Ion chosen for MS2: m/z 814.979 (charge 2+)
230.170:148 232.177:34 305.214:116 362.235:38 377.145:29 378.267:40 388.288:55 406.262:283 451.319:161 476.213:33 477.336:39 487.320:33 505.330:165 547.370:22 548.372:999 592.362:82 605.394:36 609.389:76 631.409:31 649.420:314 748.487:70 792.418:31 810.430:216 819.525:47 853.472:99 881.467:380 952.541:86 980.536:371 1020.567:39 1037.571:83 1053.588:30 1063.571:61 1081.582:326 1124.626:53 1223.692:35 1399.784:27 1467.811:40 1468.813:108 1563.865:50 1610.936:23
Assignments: [(451.319, "y1"), (548.372, "y2"), (649.420, "y3"), (748.487, "y4"), (819.525, "y5"), (1124.626, "y7"), (1223.692, "y8"), (406.262, "b1"), (505.330, "b2"), (592.362, "b3"), (810.430, "b4"), (881.467, "b5"), (980.536, "b6"), (1081.582, "b7"), (631.409, "y3-H2O"), (1020.567, "y6-NH3"), (487.320, "b2-H2O"), (792.418, "b4-H2O"), (1063.571, "b7-H2O"), (378.267, "a1"), (477.336, "a2"), (853.472, "a5"), (952.541, "a6"), (1053.588, "a7"), (377.145, "internal SW(diox)A"), (476.213, "internal VSW(diox)A"), (305.214, "whole tag")]
Sequence: (tmtpro)-TVSW(diox)AVTPK(tmtpro) (90%)
Modifications: a TMTpro tag on the N-terminus, dioxidation on W4 and a TMTpro tag on K9
Share of listed intensity explained: 85%
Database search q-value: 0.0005
Neutral mass: 1627.943 Da

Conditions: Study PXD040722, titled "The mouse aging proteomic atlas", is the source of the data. Organism of origin: Mus musculus. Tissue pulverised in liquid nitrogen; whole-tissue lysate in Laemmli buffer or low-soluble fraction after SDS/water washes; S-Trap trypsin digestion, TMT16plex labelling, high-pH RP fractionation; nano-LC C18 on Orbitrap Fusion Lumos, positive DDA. Sample conditions: strain: C57BL/6J; genotype: wild type; mixed in run: ages 6, 15, 24 and 30 months. The digestion used trypsin. Measurements were performed with Orbitrap Fusion Lumos as the instrument.